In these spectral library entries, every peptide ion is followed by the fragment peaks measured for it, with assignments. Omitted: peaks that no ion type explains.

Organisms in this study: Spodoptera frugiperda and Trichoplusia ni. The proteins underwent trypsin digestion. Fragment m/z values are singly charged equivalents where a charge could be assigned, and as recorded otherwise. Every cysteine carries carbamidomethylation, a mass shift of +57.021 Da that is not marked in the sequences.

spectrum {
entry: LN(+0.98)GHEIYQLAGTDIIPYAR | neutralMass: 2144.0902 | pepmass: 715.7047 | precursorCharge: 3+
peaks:
110.072 9 "H immonium"
136.076 27 "Y immonium"
175.119 19 "y1"
183.149 6 "int(IP-CO)"
201.123 10 "a2"
211.144 9 "int(IP)"
258.145 5 "a3"
261.122 5 "int(PY)"
292.129 8 "int(YQ)"
332.161 5 "int(PYA)"
345.138 6 "int(AGTD)"
387.188 6 "int(GTDI)"
439.157 7 "int(N(+0.98)GHE)"
489.247 16 "y4-NH3"
506.273 100 "y4"
534.233 5 "b5-H2O"
552.243 20 "b5"
619.358 36 "y5"
637.337 6 "a6"
665.326 19 "b6"
732.441 33 "y6"
800.395 12 "a7"
828.389 17 "b7"
847.469 24 "y7"
948.518 8 "y8"
956.447 61 "b8"
987.522 9 "y9-H2O"
1005.536 47 "y9"
1058.564 10 "y10-H2O"
1069.536 15 "b9"
1076.575 21 "y10"
}
Estimated confidence: fairly high, 95%

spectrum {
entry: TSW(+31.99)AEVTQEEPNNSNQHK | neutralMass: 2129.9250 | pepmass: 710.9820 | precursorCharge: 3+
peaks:
110.072 19 "H immonium"
129.102 17 "y1-H2O"
130.087 8 "y1-NH3"
147.113 14 "y1"
161.092 25 "a2"
171.077 7 "b2-H2O"
183.113 6 "int(VT-H2O)"
189.087 16 "b2"
201.087 11 "int(AE)"
201.124 10 "int(VT)"
212.103 12 "int(PN)"
229.119 6 "int(EV)"
230.114 20 "int(TQ)"
241.082 9 "int(EE-H2O)"
258.109 9 "int(QE)"
259.092 6 "int(EE)"
266.161 5 "y2-H2O"
284.172 10 "y2"
290.114 7 "int(W(+31.99)A)"
306.109 8 "int(SW(+31.99))"
359.156 14 "int(TQE)"
377.147 6 "int(SW(+31.99)A)"
389.145 13 "b3-H2O"
407.156 11 "b3"
419.156 9 "int(W(+31.99)AE)"
461.213 7 "y8-NH3 2+"
478.194 8 "b4"
488.200 5 "int(TQEE)"
526.279 7 "y4"
607.235 8 "b5"
613.306 9 "y5"
655.280 5 "int(PNNSNQ)"
706.303 6 "b6"
727.351 10 "y6"
841.391 11 "y7"
921.417 25 "y8-NH3"
938.444 100 "y8"
1049.470 10 "y9-H2O"
1067.483 11 "y9"
1196.534 12 "y10"
1307.563 8 "y11-NH3"
}
Estimated confidence: fairly high, 90%